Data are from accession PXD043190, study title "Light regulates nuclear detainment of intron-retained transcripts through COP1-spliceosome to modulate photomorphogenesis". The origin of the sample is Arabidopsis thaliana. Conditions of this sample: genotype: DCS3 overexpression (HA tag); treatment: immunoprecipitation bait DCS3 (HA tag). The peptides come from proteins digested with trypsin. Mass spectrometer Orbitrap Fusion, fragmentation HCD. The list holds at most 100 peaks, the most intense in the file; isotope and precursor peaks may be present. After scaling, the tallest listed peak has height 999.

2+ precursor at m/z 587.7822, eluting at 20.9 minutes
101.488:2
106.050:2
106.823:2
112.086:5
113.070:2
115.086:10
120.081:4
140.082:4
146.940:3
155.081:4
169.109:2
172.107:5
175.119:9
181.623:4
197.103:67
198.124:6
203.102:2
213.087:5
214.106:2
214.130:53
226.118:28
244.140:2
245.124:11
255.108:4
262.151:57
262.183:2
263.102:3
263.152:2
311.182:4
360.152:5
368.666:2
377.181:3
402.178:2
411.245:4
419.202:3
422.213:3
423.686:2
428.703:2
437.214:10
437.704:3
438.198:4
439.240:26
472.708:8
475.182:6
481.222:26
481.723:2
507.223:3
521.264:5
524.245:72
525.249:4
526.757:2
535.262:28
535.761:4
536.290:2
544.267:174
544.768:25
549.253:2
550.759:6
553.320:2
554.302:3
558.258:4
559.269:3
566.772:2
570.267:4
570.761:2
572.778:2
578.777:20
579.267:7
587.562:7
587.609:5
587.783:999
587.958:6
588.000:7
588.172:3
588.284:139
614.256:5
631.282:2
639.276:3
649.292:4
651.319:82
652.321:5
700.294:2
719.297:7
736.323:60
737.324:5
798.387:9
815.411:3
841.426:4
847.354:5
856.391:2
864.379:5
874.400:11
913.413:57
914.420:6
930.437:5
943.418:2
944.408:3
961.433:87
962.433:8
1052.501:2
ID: GRPQPDFDRS
Assignment confidence: 0.99
Modifications: none
Precursor mass error: -2.4 ppm
Intensity explained: 79%
Backbone bonds with an ion: 9 of 9
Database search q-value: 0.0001
Stretches of unproven order: none
Peak labels:
m/z 106.050: y1
m/z 112.086: immonium R-NH3
m/z 120.081: immonium F
m/z 197.103: b2-NH3
m/z 198.124: internal PQ-CO
m/z 213.087: internal PD
m/z 214.130: b2
m/z 226.118: internal PQ
m/z 244.140: y2-H2O
m/z 245.124: y2-NH3
m/z 262.151: y2
m/z 263.102: internal DF
m/z 263.152: y2 13C
m/z 311.182: b3
m/z 360.152: y3-NH3
m/z 368.666: y6++
m/z 377.181: y3
m/z 411.245: a4
m/z 419.202: internal FDR
m/z 422.213: b4-NH3
m/z 423.686: y7-H2O++
m/z 438.198: internal PQPD
m/z 439.240: b4
m/z 472.708: y8-NH3++
m/z 475.182: internal PDFD
m/z 481.222: y8++
m/z 481.723: y8++ 13C
m/z 507.223: y4-NH3
m/z 524.245: y4
m/z 525.249: y4 13C
m/z 535.262: b9++
m/z 535.761: b9++ 13C
m/z 536.290: b5
m/z 550.759: y9-NH3++
m/z 559.269: y9++
m/z 578.777: precursor-H2O++
m/z 579.267: precursor-NH3++
m/z 587.783: precursor++
m/z 631.282: internal PDFDR
m/z 639.276: y5
m/z 651.319: b6
m/z 652.321: b6 13C
m/z 700.294: internal PQPDFD
m/z 719.297: y6-NH3
m/z 736.323: y6
m/z 737.324: y6 13C
m/z 798.387: b7
m/z 847.354: y7-NH3
m/z 864.379: y7
m/z 913.413: b8
m/z 914.420: b8 13C
m/z 943.418: y8-H2O
m/z 944.408: y8-NH3
m/z 961.433: y8
m/z 962.433: y8 13C